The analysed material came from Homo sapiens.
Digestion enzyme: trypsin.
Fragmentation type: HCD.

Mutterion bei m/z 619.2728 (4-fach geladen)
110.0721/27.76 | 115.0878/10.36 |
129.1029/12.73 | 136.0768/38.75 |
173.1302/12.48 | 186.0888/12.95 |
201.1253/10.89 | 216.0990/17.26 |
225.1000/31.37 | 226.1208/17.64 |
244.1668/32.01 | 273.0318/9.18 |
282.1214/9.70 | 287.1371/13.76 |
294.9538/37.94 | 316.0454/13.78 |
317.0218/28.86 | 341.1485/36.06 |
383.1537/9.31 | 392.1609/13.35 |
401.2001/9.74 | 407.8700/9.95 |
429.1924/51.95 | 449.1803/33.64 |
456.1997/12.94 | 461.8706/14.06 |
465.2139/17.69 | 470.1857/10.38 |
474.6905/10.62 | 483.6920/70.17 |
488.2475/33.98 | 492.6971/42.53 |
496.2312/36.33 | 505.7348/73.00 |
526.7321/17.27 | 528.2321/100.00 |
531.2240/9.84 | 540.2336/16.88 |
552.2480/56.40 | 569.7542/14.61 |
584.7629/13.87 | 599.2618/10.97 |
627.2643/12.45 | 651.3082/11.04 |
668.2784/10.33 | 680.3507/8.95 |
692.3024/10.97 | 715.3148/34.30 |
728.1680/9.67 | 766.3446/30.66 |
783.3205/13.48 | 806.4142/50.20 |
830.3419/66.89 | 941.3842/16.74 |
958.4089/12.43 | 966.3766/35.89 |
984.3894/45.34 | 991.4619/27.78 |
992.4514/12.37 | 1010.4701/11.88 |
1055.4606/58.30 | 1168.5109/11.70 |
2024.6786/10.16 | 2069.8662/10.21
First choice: HSGFSTSDNSIANTPQDYSGNM[Oxidation]K - 0.90
Molecular formula: C101H152N30O41S | Bonds covered: 9 of 22 | Source protein: Phosphatidylinositol-3-phosphate phosphatase MTMR7 (MTMR7, Q9Y216) | Position in protein: 565-587 | Observed mass: 2473.062 Da | Residues whose order the peaks leave open: H1-S2, S5-T14, G20-K23
Peaks accounted for:
- immonium H, 110.0721
- y(1)-H2O, 129.1029
- immonium Y, 136.0768
- b(2), 225.1000
- b(3), 282.1214
- int. ANT, 287.1371
- int. PQD, 341.1485
- a(4), 401.2001
- b(4), 429.1924
- y(4), 465.2139
- y(5)-CH4SO, 488.2475
- y(9)-CH4SO²⁺, 496.2312
- y(9)²⁺, 528.2321
- y(5), 552.2480
- y(10)-H2O²⁺, 569.7542
- b(6)-H2O, 599.2618
- y(11)-NH3²⁺, 627.2643
- y(6), 715.3148
- y(7)-CH4SO, 766.3446
- y(7), 830.3419
- y(8)-NH3, 941.3842
- y(8), 958.4089
- y(9)-CH4SO, 991.4619
- y(9), 1055.4606